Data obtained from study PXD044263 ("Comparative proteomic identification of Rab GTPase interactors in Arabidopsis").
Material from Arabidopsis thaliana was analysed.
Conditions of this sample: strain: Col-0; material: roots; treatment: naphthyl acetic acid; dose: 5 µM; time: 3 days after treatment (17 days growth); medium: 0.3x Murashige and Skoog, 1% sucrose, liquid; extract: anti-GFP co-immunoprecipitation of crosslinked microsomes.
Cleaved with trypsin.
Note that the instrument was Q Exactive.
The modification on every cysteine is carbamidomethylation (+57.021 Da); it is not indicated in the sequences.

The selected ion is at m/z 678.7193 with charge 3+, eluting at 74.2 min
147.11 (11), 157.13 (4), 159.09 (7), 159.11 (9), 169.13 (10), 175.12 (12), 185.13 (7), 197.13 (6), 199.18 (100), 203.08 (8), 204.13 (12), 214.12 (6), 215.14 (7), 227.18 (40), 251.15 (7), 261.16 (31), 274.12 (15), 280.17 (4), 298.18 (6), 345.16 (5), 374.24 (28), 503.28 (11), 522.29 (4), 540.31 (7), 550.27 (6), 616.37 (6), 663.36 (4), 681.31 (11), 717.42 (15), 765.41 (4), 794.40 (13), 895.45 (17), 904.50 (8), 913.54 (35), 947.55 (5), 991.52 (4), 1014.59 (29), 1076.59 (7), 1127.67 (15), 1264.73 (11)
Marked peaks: {"y1 +K": 147.11, "y2 +G": 204.13, "y3 +G": 261.16, "y4 +L": 374.24, "y5 +E": 503.28, "y6 +L": 616.37, "y7 +T": 717.42, "y9 +PV": 913.54, "y10 +T": 1014.59, "y11 +L": 1127.67, "y12 +H": 1264.73, "b2 +II": 227.18, "a2": 199.18, "int. PV-CO": 169.13, "int. PV": 197.13, "int. MA": 203.08, "int. AAA": 214.12, "int. LT": 215.14, "int. HL": 251.15, "int. MAA": 274.12, "int. TPV-H2O": 280.17, "int. TPV": 298.18, "int. MAAA": 345.16, "int. PVTLE": 540.31}
Likeliest peptide: IIMAAAAQHLTPVTLELGGK (prob. 0.99)
Modifications: none
Calculated monoisotopic mass: 2033.1343 Da
Bond coverage: 12 of 19